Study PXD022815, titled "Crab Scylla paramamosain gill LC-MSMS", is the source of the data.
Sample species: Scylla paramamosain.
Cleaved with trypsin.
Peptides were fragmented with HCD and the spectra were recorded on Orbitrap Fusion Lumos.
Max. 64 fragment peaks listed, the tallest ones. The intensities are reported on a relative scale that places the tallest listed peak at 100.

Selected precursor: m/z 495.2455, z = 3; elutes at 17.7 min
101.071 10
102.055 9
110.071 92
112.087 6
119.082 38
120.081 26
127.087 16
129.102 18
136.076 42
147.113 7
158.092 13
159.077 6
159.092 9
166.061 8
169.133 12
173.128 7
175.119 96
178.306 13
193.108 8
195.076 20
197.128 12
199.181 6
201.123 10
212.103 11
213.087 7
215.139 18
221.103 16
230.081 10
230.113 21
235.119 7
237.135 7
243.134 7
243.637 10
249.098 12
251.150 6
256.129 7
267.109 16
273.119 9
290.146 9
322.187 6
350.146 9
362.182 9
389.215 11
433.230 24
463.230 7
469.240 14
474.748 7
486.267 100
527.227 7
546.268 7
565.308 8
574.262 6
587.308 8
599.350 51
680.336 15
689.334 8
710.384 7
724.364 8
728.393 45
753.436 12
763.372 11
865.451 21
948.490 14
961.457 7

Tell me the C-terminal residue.
Arginine (R).

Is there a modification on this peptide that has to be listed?
Yes, specifically oxidation on M5.

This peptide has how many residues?
Peptide length = 12 residues.

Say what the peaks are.
y1 at 175.119; y2 at 290.146; y3 at 389.215; y4 at 486.267; y4²⁺ at 243.637; y5 at 599.350; y6 at 728.393; y7 at 865.451; y7²⁺ at 433.230; b2 at 230.113; y1-NH3 at 158.092; y2-NH3 at 273.119; y4-NH3 at 469.240; y6-H2O at 710.384; y8-CH4SO at 948.490; b2-H2O at 212.103; b2-NH3 at 213.087; int. PV-CO at 169.133; int. PV at 197.128; int. EI-CO at 215.139; int. EI at 243.134; int. HE-H2O at 249.098; int. HE at 267.109; int. EIM[+15.9949]H at 527.227; imm(Q) at 101.071; imm(E) at 102.055; imm(H) at 110.071; imm(R-NH3) at 112.087

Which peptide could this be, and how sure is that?
TQEIM[+15.9949]HELPVDR
Assignment confidence: 0.99

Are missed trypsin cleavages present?
Missed sites: 0.